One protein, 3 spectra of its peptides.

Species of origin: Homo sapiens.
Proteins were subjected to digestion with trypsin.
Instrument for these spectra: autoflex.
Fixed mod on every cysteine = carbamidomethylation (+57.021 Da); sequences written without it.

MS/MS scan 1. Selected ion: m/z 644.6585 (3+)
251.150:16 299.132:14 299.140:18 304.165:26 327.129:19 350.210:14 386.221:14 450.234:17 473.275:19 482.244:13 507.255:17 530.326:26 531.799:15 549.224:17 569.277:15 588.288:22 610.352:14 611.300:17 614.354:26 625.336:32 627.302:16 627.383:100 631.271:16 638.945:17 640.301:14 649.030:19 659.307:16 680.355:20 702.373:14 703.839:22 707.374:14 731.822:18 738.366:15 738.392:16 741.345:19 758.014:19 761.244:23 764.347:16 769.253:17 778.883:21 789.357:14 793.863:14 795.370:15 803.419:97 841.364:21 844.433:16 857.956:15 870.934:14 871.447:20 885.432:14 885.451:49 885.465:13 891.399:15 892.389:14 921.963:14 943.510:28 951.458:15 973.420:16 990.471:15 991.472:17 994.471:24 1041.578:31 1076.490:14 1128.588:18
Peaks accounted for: [(299.140, "a2"), (304.165, "y2"), (327.129, "b2"), (530.326, "y4"), (610.352, "y5-NH3"), (625.336, "y10++"), (627.383, "y5"), (803.419, "y13++"), (870.934, "b14-NH3++"), (891.399, "b7"), (990.471, "b8"), (991.472, "b8 iso1"), (1041.578, "y8")]
Peptide candidates:
1) YYNEIHAVWEPLIER (prob. 99%)

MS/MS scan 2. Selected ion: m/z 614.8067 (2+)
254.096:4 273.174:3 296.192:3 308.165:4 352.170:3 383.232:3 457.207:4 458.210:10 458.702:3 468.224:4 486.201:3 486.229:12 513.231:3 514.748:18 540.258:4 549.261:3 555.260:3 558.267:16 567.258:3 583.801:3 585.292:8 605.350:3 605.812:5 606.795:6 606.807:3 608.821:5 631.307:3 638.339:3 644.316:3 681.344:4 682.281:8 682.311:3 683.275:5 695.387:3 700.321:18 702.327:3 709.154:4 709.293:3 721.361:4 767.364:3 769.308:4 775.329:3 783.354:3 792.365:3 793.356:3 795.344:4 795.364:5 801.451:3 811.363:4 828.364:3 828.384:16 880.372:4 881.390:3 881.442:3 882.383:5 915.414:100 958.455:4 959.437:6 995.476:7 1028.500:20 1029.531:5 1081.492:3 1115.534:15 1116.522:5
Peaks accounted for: [(296.192, "b3-H2O"), (383.232, "b4-H2O"), (458.210, "y8++"), (468.224, "y4-H2O"), (486.229, "y4"), (514.748, "y9++"), (549.261, "y10-H2O++"), (558.267, "y10++"), (585.292, "y5"), (605.812, "precursor-H2O++"), (644.316, "b6"), (682.311, "y6-H2O"), (700.321, "y6"), (811.363, "y7-NH3"), (828.384, "y7"), (915.414, "y8"), (995.476, "b9"), (1028.500, "y9"), (1115.534, "y10")]
Peptide candidates:
1) ISISQDVHDSK (prob. 99%)

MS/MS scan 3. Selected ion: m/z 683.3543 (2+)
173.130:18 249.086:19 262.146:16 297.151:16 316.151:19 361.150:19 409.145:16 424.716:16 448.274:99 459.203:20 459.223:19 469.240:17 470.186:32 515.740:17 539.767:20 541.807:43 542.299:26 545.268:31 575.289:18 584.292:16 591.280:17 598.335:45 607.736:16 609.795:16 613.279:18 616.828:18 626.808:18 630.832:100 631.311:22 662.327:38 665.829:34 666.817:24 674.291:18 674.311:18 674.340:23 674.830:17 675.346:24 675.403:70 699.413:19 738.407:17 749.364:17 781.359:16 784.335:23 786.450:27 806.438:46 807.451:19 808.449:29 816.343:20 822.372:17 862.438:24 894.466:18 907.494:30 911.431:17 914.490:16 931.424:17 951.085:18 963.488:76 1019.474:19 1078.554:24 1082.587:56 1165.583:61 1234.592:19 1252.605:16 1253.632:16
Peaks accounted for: [(173.130, "a2"), (448.274, "y4"), (459.223, "b5"), (626.808, "y12++"), (674.291, "b7-NH3"), (674.340, "precursor-H2O++"), (674.830, "precursor-NH3++"), (675.403, "y6"), (806.438, "y7"), (907.494, "y8"), (1019.474, "b10"), (1078.554, "y10"), (1165.583, "y11"), (1234.592, "y12-H2O"), (1252.605, "y12")]
Peptide candidates:
1) ISSGNTMNITISK (prob. 99%)

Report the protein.
Intermembrane lipid transfer protein VPS13C (VPS13C, Q709C8).